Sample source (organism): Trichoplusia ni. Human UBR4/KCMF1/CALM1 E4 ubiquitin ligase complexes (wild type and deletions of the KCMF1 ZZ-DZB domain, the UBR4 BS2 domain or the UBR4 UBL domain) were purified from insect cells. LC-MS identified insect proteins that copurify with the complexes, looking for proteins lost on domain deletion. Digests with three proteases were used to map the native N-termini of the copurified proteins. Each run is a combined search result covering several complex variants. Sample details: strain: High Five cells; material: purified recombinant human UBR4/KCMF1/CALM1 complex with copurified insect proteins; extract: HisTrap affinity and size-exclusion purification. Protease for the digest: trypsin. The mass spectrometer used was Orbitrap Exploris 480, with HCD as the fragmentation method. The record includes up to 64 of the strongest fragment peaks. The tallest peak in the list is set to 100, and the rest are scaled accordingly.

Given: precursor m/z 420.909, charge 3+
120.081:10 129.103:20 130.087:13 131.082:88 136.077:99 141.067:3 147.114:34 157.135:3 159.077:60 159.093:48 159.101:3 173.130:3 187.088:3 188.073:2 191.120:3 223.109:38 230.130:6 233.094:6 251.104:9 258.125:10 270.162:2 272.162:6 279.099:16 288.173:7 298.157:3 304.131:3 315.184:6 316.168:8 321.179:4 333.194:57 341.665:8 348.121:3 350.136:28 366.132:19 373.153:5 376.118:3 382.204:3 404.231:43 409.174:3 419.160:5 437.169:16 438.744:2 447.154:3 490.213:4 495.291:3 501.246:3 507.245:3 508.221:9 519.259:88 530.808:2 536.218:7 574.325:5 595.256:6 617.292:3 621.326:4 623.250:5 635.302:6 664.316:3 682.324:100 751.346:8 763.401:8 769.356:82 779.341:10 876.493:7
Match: LSALLKQADSSK (probable, 90%)
Modifications: none
Intensity explained: 11%
Species: Trichoplusia ni
Observed mass: 1259.705 Da
Termini: one end was not made by the enzyme
Order taken from the database: A8-D9
Ions assigned: {"y1-18": 129.103, "y1-17": 130.087, "y1": 147.114, "a2": 173.130, "b3": 272.162, "y3": 321.179, "y7^2": 382.204, "y8^2": 438.744, "y9^2": 495.291, "y5": 507.245, "y10^2": 530.808, "y11^2": 574.325, "y6-18": 617.292, "y6": 635.302, "y7": 763.401, "y8": 876.493}